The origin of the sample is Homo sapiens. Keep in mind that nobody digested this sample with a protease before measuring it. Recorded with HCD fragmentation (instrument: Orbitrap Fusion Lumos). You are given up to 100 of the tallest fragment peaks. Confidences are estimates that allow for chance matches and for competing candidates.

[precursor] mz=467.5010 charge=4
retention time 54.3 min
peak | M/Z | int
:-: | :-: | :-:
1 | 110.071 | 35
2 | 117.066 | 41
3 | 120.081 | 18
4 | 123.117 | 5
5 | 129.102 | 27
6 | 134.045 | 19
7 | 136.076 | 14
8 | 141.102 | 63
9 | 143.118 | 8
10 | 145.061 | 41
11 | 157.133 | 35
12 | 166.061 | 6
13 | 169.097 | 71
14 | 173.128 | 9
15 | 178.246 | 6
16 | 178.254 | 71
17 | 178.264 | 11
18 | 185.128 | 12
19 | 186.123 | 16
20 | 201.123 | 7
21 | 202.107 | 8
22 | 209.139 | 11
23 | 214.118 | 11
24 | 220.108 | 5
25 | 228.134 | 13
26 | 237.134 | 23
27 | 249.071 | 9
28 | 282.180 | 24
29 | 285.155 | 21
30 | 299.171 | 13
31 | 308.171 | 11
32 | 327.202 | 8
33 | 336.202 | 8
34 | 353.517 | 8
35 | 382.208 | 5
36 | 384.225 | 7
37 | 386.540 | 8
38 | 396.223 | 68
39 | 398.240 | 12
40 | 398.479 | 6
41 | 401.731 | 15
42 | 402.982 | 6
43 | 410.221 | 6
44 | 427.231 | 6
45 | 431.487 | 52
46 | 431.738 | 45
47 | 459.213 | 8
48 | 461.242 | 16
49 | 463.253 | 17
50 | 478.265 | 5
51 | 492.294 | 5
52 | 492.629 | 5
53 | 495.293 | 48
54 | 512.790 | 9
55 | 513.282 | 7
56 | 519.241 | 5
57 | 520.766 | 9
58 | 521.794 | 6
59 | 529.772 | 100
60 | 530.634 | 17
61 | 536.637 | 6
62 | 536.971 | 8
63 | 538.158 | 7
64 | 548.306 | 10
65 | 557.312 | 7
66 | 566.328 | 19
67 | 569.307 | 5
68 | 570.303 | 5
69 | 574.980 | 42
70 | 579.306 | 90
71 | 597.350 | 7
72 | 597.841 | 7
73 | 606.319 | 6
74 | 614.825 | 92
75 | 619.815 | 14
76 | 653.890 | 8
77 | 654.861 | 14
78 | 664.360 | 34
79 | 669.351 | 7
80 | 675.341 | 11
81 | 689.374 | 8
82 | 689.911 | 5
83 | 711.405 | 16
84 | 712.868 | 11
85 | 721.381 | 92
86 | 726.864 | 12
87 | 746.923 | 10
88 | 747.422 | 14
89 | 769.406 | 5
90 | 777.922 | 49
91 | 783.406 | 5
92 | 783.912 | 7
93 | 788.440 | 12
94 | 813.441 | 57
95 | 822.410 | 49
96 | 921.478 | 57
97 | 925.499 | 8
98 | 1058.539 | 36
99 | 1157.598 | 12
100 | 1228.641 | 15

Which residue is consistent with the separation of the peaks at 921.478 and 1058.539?
A gap of 137.061 fits histidine (H), residue mass 137.059.

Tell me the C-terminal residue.
Aspartate, written D.

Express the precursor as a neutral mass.
In daltons, 1865.975, from (m/z − 1.00728) × 4.

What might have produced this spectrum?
{"GSPAINVAVHVFRKAADD": "99%"}

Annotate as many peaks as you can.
{"134.045": "y1", "249.071": "y2", "519.241": "y5", "675.341": "y6", "822.410": "y7", "921.478": "y8", "461.242": "y8++", "1058.539": "y9", "529.772": "y9++", "353.517": "y9+++", "1157.598": "y10", "579.306": "y10++", "386.540": "y10+++", "1228.641": "y11", "614.825": "y11++", "410.221": "y11+++", "664.360": "y12++", "721.381": "y13++", "777.922": "y14++", "813.441": "y15++", "574.980": "y16+++", "431.487": "y16++++", "145.061": "b2", "520.766": "y9-H2O++", "570.303": "y10-H2O++", "712.868": "y13-NH3++", "769.406": "y14-NH3++", "117.066": "a2", "214.118": "a3", "141.102": "int(PA-CO)", "157.133": "int(AI-CO)", "169.097": "int(PA)", "185.128": "int(AI)", "209.139": "int(VH-CO)", "228.134": "int(IN)", "237.134": "int(VH)", "282.180": "int(PAI)", "285.155": "int(NVA)", "299.171": "int(AIN)", "308.171": "int(AVH)", "327.202": "int(INV)", "336.202": "int(VHV)", "384.225": "int(NVAV)", "396.223": "int(PAIN)", "398.240": "int(AINV)", "495.293": "int(PAINV)", "566.328": "int(PAINVA)", "110.071": "H immonium", "120.081": "F immonium", "431.738": "y16++++ iso1"}